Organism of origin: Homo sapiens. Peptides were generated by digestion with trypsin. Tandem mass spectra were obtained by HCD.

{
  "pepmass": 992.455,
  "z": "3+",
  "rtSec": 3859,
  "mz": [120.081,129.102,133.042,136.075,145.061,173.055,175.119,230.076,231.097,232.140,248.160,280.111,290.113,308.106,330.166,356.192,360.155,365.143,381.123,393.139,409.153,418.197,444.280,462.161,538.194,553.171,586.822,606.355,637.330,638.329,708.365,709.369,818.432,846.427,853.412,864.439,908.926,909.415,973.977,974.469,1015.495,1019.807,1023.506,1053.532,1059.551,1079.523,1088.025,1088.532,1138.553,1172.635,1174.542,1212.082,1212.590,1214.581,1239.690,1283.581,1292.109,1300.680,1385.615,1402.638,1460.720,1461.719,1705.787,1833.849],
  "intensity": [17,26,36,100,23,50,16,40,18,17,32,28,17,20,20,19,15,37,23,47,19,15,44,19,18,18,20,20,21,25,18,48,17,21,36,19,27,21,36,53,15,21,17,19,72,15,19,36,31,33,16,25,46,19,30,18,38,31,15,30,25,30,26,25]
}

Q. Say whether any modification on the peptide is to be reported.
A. Yes (carbamylation on the N-terminus, carbamidomethylation on C4 and carbamidomethylation on C13).

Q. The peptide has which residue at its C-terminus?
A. Lysine, written K.

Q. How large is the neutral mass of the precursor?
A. The expression (m/z − 1.00728) × 3 evaluates to 2974.343 Da.

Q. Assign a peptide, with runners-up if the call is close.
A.
1. [+43.0058]-EGYC[+57.0215]FTEVLQNMC[+57.0215]QIGSSNRNPVTK: 0.99

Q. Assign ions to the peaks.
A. 136.075 [Y immonium], 1059.551 [y10], 173.055 [b1], 393.139 [b3], 1212.590 [y21^2 isotope], 444.280 [y4], 230.076 [b2], 1292.109 [y22^2], 365.143 [a3], 853.412 [y15^2], 133.042 [C(cam) immonium], 1088.532 [y19^2 isotope], 973.977 [y17^2], 1172.635 [y11], 248.160 [y2], 1300.680 [y12], 1138.553 [y20^2], 1461.719 [y13 isotope], 280.111 [int. C[+57.0215]F-28], 908.926 [y16-17^2], 129.102 [y1-18], 1705.787 [y15], 1833.849 [y16], 1460.720 [y13], 1212.082 [y21^2], 145.061 [a1], 381.123 [int. GYC[+57.0215]], 330.166 [int. TEV], 586.822 [y11^2], 308.106 [int. C[+57.0215]F], 409.153 [int. C[+57.0215]FT], 1088.025 [y19^2], 356.192 [int. LQN], 553.171 [b4], 538.194 [int. C[+57.0215]FTE], 1283.581 [y22-17^2], 231.097 [int. TE], 1023.506 [y18^2], 120.081 [F immonium], 1079.523 [y19-17^2]

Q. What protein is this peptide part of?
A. Fibrillin-1 (FBN1, P35555), residues 2336 to 2360.

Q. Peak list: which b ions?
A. b1, b2, b3 and b4.

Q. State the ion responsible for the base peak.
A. The peak at m/z 136.075 belongs to Y immonium, i.e. the immonium ion of tyrosine.

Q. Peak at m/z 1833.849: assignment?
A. The peak at m/z 1833.849 belongs to y16, i.e. the last 16 residues (QNMCQIGSSNRNPVTK), charge 1+.